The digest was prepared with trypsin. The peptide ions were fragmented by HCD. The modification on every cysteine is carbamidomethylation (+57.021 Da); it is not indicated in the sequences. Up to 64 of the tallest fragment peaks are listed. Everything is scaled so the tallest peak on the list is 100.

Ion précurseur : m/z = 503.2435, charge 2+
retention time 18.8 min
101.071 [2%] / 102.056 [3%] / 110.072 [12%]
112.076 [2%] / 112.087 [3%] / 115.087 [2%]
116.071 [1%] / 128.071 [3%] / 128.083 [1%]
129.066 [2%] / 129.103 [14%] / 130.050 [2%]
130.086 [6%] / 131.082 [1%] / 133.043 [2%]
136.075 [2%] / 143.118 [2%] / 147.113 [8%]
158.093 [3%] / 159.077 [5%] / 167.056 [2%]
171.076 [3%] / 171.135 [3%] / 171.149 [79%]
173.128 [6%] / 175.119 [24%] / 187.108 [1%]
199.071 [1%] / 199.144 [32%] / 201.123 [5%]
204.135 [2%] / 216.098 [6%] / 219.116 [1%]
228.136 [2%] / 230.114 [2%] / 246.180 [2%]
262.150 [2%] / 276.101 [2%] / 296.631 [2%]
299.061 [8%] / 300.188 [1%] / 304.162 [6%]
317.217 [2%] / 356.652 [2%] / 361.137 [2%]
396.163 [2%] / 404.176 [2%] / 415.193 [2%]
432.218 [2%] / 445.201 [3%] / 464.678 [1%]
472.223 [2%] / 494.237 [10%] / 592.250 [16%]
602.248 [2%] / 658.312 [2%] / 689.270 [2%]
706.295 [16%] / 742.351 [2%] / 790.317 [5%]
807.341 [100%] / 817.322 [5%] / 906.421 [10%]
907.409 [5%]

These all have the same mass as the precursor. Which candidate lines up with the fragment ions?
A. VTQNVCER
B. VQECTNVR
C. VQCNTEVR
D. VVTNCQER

D, namely VVTNCQER. b and y ions matched in the spectrum: 4 for A, 3 for B, 3 for C and 11 for D.

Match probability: 0.99
Assignments:
m/z 807.34: y6
m/z 171.15: a2
m/z 199.14: b2
m/z 175.12: y1
m/z 706.30: y5
m/z 592.25: y4
m/z 906.42: y7
m/z 494.24: p-H2O++
m/z 173.13: internal VT-CO
m/z 216.10: internal TN
m/z 304.16: y2
m/z 201.12: internal VT
m/z 790.32: y6-NH3
m/z 112.09: R-NH3 immonium
m/z 102.06: E immonium
m/z 445.20: y7-NH3++
m/z 158.09: y1-NH3
m/z 404.18: y6++
m/z 689.27: y5-NH3
m/z 101.07: Q immonium
m/z 432.22: y3
m/z 133.04: C(cam) immonium
m/z 296.63: y4++
m/z 415.19: y3-NH3
m/z 300.19: b3